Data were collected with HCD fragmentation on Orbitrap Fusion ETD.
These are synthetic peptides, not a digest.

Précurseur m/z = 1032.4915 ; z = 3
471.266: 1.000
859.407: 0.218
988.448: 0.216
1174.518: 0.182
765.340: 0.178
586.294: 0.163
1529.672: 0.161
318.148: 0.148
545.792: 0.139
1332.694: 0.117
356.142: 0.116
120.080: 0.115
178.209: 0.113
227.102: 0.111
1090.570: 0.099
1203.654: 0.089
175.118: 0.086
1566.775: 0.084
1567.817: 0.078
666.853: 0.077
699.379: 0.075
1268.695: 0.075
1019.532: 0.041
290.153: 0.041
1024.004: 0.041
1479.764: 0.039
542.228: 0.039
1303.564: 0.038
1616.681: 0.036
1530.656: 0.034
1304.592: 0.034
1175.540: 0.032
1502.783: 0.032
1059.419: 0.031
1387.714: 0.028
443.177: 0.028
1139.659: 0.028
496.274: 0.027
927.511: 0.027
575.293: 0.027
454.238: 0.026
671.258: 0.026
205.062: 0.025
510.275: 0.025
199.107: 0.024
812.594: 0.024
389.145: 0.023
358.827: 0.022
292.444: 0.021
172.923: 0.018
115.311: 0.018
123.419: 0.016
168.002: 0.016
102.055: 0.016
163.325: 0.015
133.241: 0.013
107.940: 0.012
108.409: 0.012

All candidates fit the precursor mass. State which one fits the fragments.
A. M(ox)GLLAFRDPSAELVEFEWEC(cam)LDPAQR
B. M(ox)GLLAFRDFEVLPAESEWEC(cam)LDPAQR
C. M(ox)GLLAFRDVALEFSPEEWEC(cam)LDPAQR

Pick C, M(ox)GLLAFRDVALEFSPEEWEC(cam)LDPAQR. Matches among the b and y ions: 11 for A, 10 for B and 21 for C.

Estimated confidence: 99%
Peaks accounted for: 102.055 -> immonium E | 120.080 -> immonium F | 175.118 -> y1 | 199.107 -> PE-CO internal | 205.062 -> b2 | 227.102 -> PE internal | 290.153 -> a3 | 318.148 -> b3 | 356.142 -> PEE internal | 389.145 -> C(cam)LD internal | 443.177 -> SPEE internal | 454.238 -> y4-NH3 | 471.266 -> y4 | 510.275 -> b9^2+ | 542.228 -> PEEW internal | 545.792 -> b10^2+ | 586.294 -> y5 | 666.853 -> b12^2+ | 671.258 -> PEEWE internal | 699.379 -> y6 | 765.340 -> y12^2+ | 859.407 -> y7 | 988.448 -> y8 | 1019.532 -> b9 | 1090.570 -> b10 | 1139.659 -> b11-CH4SO | 1174.518 -> y9 | 1175.540 -> y9 M+1 | 1203.654 -> b11 | 1268.695 -> b12-CH4SO | 1303.564 -> y10 | 1304.592 -> b22-NH3^2+ | 1332.694 -> b12 | 1479.764 -> b13 | 1502.783 -> b14-CH4SO | 1529.672 -> y12 | 1530.656 -> y12 M+1 | 1616.681 -> y13